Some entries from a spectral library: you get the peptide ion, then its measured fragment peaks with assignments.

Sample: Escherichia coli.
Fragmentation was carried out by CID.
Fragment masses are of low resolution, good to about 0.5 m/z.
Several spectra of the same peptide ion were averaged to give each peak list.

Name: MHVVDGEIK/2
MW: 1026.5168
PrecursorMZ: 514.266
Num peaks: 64
193.10 24
196.10 21
221.20 49
241.20 22 a2
242.20 21
251.40 22
252.20 111
260.20 159 y2
261.30 30
269.10 727 b2
270.20 79
271.10 22
350.30 32 b3-H2O
368.20 384 b3
369.20 63 b3 isotope
397.00 36
440.40 37
441.40 62
446.20 133 y4
447.50 77
448.90 332 y8++
450.00 57
467.20 49 b4
474.40 45
481.50 31
482.50 30
483.40 26
484.90 28
486.70 22
487.70 87
491.80 35
492.60 31
494.10 25
495.80 88
496.90 323
499.00 29
500.30 24
501.50 37
504.50 434
505.60 307
506.30 30
548.80 102
561.40 89 y5
562.50 37 y5 isotope
582.20 87 b5
583.30 47
613.50 22
660.30 470 y6
661.30 153 y6 isotope
662.30 27
670.40 60
696.80 27
740.30 23
750.30 23 b7-H2O
759.30 999 y7
760.30 360 y7 isotope
761.30 68
768.40 316 b7
769.30 102 b7 isotope
853.40 51
881.30 48 b8
882.40 26 b8 isotope
896.50 64 y8
897.40 33 y8 isotope
How sure: secure, 99%

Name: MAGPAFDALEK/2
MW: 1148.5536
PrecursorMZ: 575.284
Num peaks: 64
175.20 33 a2
187.20 13
203.10 62 b2
226.10 17
258.20 21 y2-H2O
260.10 69 b3
276.10 29 y2
345.20 17
352.20 25
373.10 14
389.20 41 y3
390.20 18
410.20 13
428.20 32 b5
429.00 15
445.90 296 y8++
446.90 56
460.20 82 y4
461.20 18 y4 isotope
465.10 17
466.00 14
474.40 999 y9++
475.30 58
488.30 19
489.20 16
499.30 16
509.80 121 y10++
511.10 24
512.10 15
514.90 192
515.90 29
518.00 14
542.30 24
543.00 14
547.20 17
551.30 22
552.30 16
557.20 71
558.10 60
563.70 13
566.30 310 p-H2O++
567.40 16
672.30 15
690.30 26 b7
691.20 13 b7 isotope
722.30 192 y6
723.30 70 y6 isotope
743.10 23 b8-H2O
761.40 16
762.20 13
793.30 113 y7
794.40 47 y7 isotope
874.20 23 b9
890.30 268 y8
891.40 98 y8 isotope
947.30 659 y9
948.40 276 y9 isotope
949.40 33
1003.20 46 b10
1004.40 21
1018.40 163 y10
1019.40 71 y10 isotope
1028.60 20
1029.60 15
How sure: secure, 99%